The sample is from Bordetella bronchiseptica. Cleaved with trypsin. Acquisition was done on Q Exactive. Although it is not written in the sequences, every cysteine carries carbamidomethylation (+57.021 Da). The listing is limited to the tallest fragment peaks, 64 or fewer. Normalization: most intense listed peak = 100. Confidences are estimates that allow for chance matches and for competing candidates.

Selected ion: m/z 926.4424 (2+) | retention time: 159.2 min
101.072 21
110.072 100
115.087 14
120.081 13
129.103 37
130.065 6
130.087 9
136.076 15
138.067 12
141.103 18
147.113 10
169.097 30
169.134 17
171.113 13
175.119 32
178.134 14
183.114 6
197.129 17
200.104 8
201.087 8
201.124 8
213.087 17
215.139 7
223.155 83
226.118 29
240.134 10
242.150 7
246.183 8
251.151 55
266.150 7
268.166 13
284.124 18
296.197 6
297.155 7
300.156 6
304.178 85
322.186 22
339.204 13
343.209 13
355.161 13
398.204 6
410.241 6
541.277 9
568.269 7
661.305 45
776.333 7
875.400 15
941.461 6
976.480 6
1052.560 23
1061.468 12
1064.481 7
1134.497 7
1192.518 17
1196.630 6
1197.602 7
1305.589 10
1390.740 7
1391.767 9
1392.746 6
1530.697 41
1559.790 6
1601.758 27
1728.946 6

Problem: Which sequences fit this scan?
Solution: HIAPQIMADVDGENWR (near certain, 99%)

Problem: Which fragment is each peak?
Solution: imm(Q) (101.072), imm(H) (110.072), internal-AP-CO (141.103), internal-AP (169.097), y1 (175.119), a2 (223.155), internal-PQ (226.118), internal-QI (242.150), b2 (251.151), internal-APQ (297.155), b3-H2O (304.178), b3 (322.186), internal-PQI (339.204), internal-IAPQ (410.241), internal-PQIMA (541.277), y5 (661.305), y6 (776.333), y7 (875.400), y9 (1061.468), y10 (1192.518), y11 (1305.589), y13 (1530.697)

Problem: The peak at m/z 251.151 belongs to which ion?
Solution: m/z 251.151 is assigned as b2, that is, the first 2 residues (HI), charge 1+.